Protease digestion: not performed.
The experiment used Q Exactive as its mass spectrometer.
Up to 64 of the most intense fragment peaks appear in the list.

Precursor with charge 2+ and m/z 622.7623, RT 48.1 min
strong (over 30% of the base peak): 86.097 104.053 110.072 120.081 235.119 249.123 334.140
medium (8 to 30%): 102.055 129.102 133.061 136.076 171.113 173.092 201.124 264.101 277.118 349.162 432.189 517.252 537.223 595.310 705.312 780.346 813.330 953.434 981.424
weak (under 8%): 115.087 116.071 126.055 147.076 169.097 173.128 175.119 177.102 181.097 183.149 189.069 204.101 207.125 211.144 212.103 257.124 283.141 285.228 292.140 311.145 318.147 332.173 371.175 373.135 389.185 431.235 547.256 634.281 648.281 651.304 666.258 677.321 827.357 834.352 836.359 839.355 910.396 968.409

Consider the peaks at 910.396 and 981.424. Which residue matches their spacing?
Between the peaks lies a gap of 71.028, matching alanine (A), for which the residue mass is 71.037.

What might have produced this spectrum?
{"FEGMPHNPAMGG": "99%"}

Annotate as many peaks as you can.
E immonium at 102.055, M immonium at 104.053, H immonium at 110.072, F immonium at 120.081, y2 at 133.061, int PA at 169.097, int GM at 189.069, int PH-CO at 207.125, int NP at 212.103, int PH at 235.119, a2 at 249.123, y3 at 264.101, b2 at 277.118, int NPA at 283.141, b3 at 334.140, int PHN at 349.162, y5 at 432.189, int PHNPA at 517.252, y8 at 780.346, b7 at 813.330, b8 at 910.396, a9 at 953.434, y10 at 968.409, b9 at 981.424